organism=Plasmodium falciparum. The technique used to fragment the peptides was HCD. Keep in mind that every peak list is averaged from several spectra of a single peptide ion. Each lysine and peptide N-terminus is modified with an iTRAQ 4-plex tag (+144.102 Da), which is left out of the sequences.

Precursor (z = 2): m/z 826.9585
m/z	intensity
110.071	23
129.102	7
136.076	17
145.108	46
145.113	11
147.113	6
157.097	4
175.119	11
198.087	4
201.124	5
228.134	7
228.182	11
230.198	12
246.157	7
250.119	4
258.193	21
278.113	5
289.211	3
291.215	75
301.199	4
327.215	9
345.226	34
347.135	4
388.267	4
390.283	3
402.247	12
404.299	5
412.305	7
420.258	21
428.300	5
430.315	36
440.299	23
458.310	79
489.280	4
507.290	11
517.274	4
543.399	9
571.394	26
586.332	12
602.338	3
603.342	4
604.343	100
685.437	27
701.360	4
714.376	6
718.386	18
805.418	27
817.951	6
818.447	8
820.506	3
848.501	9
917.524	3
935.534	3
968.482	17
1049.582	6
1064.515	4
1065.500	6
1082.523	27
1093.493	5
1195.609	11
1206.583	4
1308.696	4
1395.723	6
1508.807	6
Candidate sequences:
1) LSLINYSNPSEK	0.99
PTMs: only the fixed ones
Calculated mass: 1651.9025 Da
Bonds covered: 11 of 11
Residues the ladder does not order: none
Identified fragments:
- y1, 291.215
- y2, 420.258
- y3, 507.290
- y4, 604.343
- y5, 718.386
- y6, 805.418
- y7, 968.482
- y8, 1082.523
- y9, 1195.609
- y10, 1308.696
- y11, 1395.723
- b1, 258.193
- b2, 345.226
- b3, 458.310
- b4, 571.394
- b5, 685.437
- b6, 848.501
- b7, 935.534
- b8, 1049.582
- y2-H2O, 402.247
- y3-H2O, 489.280
- y4-H2O, 586.332
- y5-NH3, 701.360
- y8-H2O, 1064.515
- y8-NH3, 1065.500
- b2-H2O, 327.215
- b3-H2O, 440.299
- b7-H2O, 917.524
- a1, 230.198
- a3, 430.315
- a4, 543.399
- a6, 820.506
- precursor-H2O++, 817.951
- precursor-NH3++, 818.447
- int(SL), 201.124
- int(IN), 228.134
- int(NY-CO), 250.119
- int(NY), 278.113
- imm(Y), 136.076
- cleaved tag, 145.108